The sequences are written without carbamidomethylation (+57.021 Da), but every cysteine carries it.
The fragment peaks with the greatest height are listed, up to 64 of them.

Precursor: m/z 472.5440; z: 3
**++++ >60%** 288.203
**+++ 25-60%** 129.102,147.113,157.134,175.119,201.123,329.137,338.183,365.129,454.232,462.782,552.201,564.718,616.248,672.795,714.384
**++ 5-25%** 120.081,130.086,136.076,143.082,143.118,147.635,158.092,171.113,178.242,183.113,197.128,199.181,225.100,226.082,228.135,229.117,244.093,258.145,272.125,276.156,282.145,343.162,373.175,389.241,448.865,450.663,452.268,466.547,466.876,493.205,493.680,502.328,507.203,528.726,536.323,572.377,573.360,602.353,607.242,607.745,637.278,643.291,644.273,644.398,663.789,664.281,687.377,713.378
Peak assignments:
175.12: y1
288.20: y2
687.38: y7
637.28: y12²⁺
672.80: y13²⁺
448.87: y13³⁺
143.08: b2
158.09: y1-NH3
663.79: y13-H2O²⁺
664.28: y13-NH3²⁺
466.55: parent-H2O³⁺
228.14: internal GGL
343.16: internal GGLD
120.08: F immonium
Peptide: AAASQFDGGGLDIR, carrying a calcium ion in place of two protons (+37.947 Da) at an undetermined site 40%
Neutral mass: 1414.610 Da

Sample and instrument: Sample source (organism): Moorella thermoacetica ATCC 39073. Experimental condition: strain: ATCC 39073. The proteins had been digested by trypsin. The spectra come from Orbitrap Fusion Lumos, and fragmentation was by HCD.